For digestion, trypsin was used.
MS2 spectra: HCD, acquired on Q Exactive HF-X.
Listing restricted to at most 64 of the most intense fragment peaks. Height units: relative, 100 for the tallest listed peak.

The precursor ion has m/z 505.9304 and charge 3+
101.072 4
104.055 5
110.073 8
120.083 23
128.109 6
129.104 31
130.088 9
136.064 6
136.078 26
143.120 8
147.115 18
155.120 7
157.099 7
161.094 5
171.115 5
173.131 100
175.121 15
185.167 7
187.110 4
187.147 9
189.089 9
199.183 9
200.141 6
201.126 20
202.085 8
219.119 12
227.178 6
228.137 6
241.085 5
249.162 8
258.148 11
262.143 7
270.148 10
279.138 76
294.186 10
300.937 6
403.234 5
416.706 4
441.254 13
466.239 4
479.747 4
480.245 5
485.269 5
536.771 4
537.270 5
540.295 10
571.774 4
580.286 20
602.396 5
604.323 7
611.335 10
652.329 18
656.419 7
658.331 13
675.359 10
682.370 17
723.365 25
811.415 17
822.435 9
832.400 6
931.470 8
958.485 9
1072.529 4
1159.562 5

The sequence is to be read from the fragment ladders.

A neutral mass of 1514.769 Da follows from the precursor at m/z 505.9304 with charge 3+.

y series (read from the C-terminus; start 19.018, water plus a proton):
y1 175.121: +156.103 = R
y3 403.234: +228.113 = perhaps D + L/I, or E + V, or M + P (order unknown)
y4 540.295: +137.061 = H
y5 611.335: +71.040 = A
y6 682.370: +71.035 = A
y7 811.415: +129.045 = E
y8 958.485: +147.070 = F
y9 1072.529: +114.044 = N
y10 1159.562: +87.033 = S
What is left from the last y ion to MH+: 356.21 = a gap, not read here

b series (read from the N-terminus; start 1.007, a proton):
b2 201.126: +200.119 = perhaps L/I + S, or T + V (order unknown)
b3 258.148: +57.022 = G

Between the cleavages of b 258.148 and y 1159.562, by the precursor mass: 99.07 = V

Reading, N- to C-terminus: [200.119]GVSNFEAAH[228.113]R (unresolved stretches are given as masses).

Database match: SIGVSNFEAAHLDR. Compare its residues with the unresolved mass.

SI weighs 200.116, for the gap of 200.119.
LD weighs 228.111, for the gap of 228.113.
The peptide's calculated mass is 1514.748 Da.

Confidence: 0.99
Fragment assignments: a2 at 173.13; imm(F) at 120.08; y10^2 at 580.29; b2 at 201.13; y6 at 682.37; y7 at 811.42; y1 at 175.12; y12^2 at 658.33; b3 at 258.15; y4 at 540.30; y5 at 611.34; y8 at 958.49; imm(H) at 110.07; y9^2+i at 537.27; y3 at 403.23; y10 at 1159.56; y8^2+i at 480.25; y9 at 1072.53; y10-NH3^2 at 571.77; y8^2 at 479.75; y9^2 at 536.77